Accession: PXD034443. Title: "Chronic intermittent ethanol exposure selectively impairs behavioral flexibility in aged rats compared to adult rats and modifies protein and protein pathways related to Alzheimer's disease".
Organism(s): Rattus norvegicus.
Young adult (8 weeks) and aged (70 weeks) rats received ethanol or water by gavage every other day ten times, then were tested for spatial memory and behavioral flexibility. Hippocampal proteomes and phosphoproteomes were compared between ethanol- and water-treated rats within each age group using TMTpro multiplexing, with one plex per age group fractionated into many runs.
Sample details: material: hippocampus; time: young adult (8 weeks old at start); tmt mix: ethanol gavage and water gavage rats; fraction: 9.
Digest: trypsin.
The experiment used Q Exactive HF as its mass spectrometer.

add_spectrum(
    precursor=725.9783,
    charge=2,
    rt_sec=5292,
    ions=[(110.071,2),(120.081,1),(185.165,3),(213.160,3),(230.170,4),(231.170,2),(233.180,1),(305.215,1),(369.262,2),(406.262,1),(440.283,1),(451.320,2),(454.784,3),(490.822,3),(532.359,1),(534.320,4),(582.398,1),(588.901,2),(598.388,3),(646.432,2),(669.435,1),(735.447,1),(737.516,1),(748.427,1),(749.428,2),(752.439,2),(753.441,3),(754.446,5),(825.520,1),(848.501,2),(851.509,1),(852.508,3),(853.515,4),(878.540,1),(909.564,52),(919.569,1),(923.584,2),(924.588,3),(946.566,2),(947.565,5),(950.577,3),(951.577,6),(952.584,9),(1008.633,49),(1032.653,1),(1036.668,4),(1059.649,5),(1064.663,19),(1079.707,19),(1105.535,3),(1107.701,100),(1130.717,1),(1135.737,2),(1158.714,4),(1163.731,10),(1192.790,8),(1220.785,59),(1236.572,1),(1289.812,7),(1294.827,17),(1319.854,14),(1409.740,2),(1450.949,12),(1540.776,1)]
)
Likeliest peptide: [TMTpro]-K[TMTpro]GDVVIVL
Match probability: 98%
Other candidates: -
Chemical formula: C55[13C]14H121N11[15N]4O17 | Theoretical neutral mass: 1449.9416 Da | Share of listed intensity explained: 65% | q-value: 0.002 | Specificity: one end was not made by the enzyme | Residues whose order the peaks leave open: G2-D3
Fragment ions:
1107.701: b5
1220.785: b6
909.564: b3
1008.633: b4
1079.707: a5
1319.854: b7
1450.949: prec
1192.790: a6
213.160: y2-H2O
231.170: y2
305.215: tag ion
737.516: b1